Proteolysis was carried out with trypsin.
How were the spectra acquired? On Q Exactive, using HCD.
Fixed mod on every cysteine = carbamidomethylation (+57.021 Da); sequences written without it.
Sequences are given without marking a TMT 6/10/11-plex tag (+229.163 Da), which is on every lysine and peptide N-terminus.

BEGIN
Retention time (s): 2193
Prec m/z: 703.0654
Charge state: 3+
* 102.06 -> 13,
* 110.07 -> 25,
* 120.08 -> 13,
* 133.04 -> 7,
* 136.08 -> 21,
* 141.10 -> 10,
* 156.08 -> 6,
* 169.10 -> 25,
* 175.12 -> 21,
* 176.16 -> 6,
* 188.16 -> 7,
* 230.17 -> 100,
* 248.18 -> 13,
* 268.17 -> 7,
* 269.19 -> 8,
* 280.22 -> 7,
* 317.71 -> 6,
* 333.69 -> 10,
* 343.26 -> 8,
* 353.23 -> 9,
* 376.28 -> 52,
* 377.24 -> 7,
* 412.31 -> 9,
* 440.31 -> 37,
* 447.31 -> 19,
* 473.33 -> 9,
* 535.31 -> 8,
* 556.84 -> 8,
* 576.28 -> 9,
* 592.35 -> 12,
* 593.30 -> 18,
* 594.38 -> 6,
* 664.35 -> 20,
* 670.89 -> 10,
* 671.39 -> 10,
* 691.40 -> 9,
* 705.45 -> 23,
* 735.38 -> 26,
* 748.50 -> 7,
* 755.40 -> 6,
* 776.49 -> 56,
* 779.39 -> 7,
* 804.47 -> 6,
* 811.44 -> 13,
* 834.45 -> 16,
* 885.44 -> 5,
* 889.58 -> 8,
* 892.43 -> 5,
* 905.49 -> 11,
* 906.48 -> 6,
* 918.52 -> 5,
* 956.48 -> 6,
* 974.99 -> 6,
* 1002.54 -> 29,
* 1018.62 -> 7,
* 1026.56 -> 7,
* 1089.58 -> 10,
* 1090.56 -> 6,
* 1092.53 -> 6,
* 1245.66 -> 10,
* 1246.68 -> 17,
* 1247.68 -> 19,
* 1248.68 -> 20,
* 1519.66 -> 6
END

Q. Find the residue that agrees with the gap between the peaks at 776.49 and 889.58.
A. The residue matching the gap of 113.09 is leucine or isoleucine (L/I), residue mass 113.08.

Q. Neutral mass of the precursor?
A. (m/z − 1.00728) × 3 = 2106.174 Da.

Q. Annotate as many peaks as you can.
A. 175.12 -> y1, 593.30 -> y5, 664.35 -> y6, 735.38 -> y7, 834.45 -> y8, 905.49 -> y9, 1002.54 -> y10, 1089.58 -> y11, 440.31 -> b2, 705.45 -> b5, 776.49 -> b6, 889.58 -> b7, 1018.62 -> b8, 576.28 -> y5-NH3, 412.31 -> a2, 748.50 -> a6, 268.17 -> internal PAV, 102.06 -> immonium E, 136.08 -> immonium Y, 230.17 -> tag ion

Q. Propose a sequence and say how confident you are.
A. PLPPAAIESPAVAAPAYSR (99%)

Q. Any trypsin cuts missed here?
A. Count: 0.

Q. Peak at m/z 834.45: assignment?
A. m/z 834.45 is due to y8, that is, the last 8 residues (VAAPAYSR), charge 1+.